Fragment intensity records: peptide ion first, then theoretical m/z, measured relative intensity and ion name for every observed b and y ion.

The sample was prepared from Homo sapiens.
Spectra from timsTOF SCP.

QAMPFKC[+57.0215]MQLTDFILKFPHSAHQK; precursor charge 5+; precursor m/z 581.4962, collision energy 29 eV
331.143 : 40 (b3)
402.709 : 100 (y7^2+)
412.230 : 69 (y3)
432.199 : 44 (b7^2+)
483.267 : 36 (y4)
540.291 : 71 (y9^2+)
570.299 : 15 (y5)
596.833 : 96 (y10^2+)
618.290 : 39 (b10^2+)
707.358 : 29 (y6)
726.909 : 7 (y12^2+)
784.423 : 29 (y13^2+)
804.411 : 52 (y7)
951.480 : 36 (y8)
1079.574 : 26 (y9)

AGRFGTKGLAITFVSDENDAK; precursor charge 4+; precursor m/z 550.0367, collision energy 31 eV
285.167 : 43 (b3)
333.177 : 95 (y3)
388.214 : 70 (b8^2+)
432.235 : 43 (b4)
444.756 : 55 (b9^2+)
447.220 : 76 (y4)
480.275 : 100 (b10^2+)
536.817 : 82 (b11^2+)
576.262 : 48 (y5)
587.341 : 79 (b12^2+)
590.305 : 68 (b6)
660.875 : 60 (b13^2+)
691.289 : 45 (y6)
718.399 : 47 (b7)
775.421 : 71 (b8)
778.321 : 94 (y7)
877.390 : 9 (y8)
959.542 : 39 (b10)
1024.458 : 31 (y9)

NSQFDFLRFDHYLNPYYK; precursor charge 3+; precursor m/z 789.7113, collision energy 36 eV
310.176 : 88 (y2)
330.141 : 41 (b3)
473.239 : 31 (y3)
477.209 : 48 (b4)
549.274 : 69 (y8^2+)
570.292 : 64 (y4)
592.236 : 38 (b5)
680.322 : 63 (y10^2+)
684.335 : 36 (y5)
704.326 : 48 (b11^2+)
758.373 : 36 (y11^2+)
785.857 : 13 (b12^2+)
797.419 : 21 (y6)
814.915 : 42 (y12^2+)
842.399 : 51 (b13^2+)
852.389 : 27 (b7)
888.449 : 45 (y13^2+)
899.421 : 100 (b14^2+)
945.962 : 69 (y14^2+)
960.483 : 57 (y7)
1008.490 : 17 (b8)
1019.497 : 60 (y15^2+)
1029.479 : 39 (b16^2+)
1083.526 : 27 (y16^2+)
1097.542 : 25 (y8)

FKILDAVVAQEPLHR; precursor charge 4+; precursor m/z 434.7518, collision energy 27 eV
389.255 : 100 (b3)
522.315 : 53 (y4)
617.366 : 10 (b5)
651.357 : 34 (y5)
688.403 : 44 (b6)
779.416 : 26 (y6)

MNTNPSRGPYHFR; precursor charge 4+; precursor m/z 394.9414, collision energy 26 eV
322.187 : 100 (y2)
459.246 : 38 (y3)
461.181 : 32 (b4)
466.746 : 85 (y7^2+)
510.262 : 61 (y8^2+)
558.789 : 80 (y9^2+)
615.810 : 48 (y10^2+)
622.310 : 28 (y4)
666.334 : 80 (y11^2+)
719.362 : 10 (y5)
776.384 : 32 (y6)

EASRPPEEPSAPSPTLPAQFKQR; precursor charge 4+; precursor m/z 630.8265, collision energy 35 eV
384.188 : 72 (b7^2+)
389.222 : 81 (y6^2+)
437.748 : 67 (y7^2+)
444.220 : 24 (b4)
494.290 : 100 (y8^2+)
578.341 : 59 (y4)
593.341 : 55 (y10^2+)
636.857 : 56 (y11^2+)
638.326 : 92 (b6)
706.399 : 27 (y5)
764.418 : 82 (y14^2+)
767.363 : 11 (b15^2+)
767.368 : 53 (b7)
777.437 : 49 (y6)
874.489 : 37 (y7)
877.465 : 19 (y16^2+)
896.411 : 62 (b8)
987.573 : 21 (y8)
1088.621 : 37 (y9)

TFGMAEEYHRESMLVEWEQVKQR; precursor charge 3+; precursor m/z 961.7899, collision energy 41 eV
306.145 : 54 (b3)
431.272 : 39 (y3)
437.185 : 100 (b4)
487.264 : 62 (y7^2+)
530.341 : 25 (y4)
551.786 : 54 (y8^2+)
601.320 : 81 (y9^2+)
637.265 : 31 (b6)
658.399 : 81 (y5)
719.806 : 45 (b12^2+)
785.327 : 49 (b13^2+)
787.442 : 67 (y6)
841.869 : 52 (b14^2+)
891.403 : 82 (b15^2+)
955.924 : 29 (b16^2+)
973.521 : 19 (y7)
1102.564 : 25 (y8)
1201.632 : 74 (y9)
1227.049 : 68 (b20^2+)

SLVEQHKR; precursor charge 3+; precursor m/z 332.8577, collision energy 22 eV
303.214 : 60 (y2)
349.191 : 88 (y5^2+)
398.725 : 100 (y6^2+)
440.273 : 91 (y3)
568.331 : 82 (y4)
697.374 : 81 (y5)

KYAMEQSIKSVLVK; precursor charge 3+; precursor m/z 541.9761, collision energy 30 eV
246.181 : 53 (y2)
273.186 : 64 (y5^2+)
292.166 : 50 (b2)
359.265 : 41 (y3)
494.243 : 42 (b4)
540.281 : 52 (b9^2+)
545.366 : 50 (y5)
565.843 : 40 (y10^2+)
623.286 : 9 (b5)
631.363 : 100 (y11^2+)
666.881 : 63 (y12^2+)
673.461 : 39 (y6)
739.408 : 7 (b13^2+)
748.413 : 60 (y13^2+)
838.376 : 18 (b7)
873.577 : 49 (y8)
951.460 : 22 (b8)

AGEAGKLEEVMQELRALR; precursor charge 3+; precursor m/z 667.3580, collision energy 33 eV
258.108 : 59 (b3)
288.203 : 100 (y2)
314.716 : 91 (y5^2+)
359.240 : 11 (y3)
386.167 : 40 (b5)
443.267 : 41 (y7^2+)
514.262 : 66 (b6)
558.321 : 37 (y9^2+)
622.843 : 77 (y10^2+)
628.425 : 11 (y5)
687.364 : 70 (y11^2+)
743.366 : 68 (b14^2+)
743.906 : 91 (y12^2+)
807.953 : 24 (y13^2+)
871.983 : 52 (y15^2+)
885.431 : 74 (b9)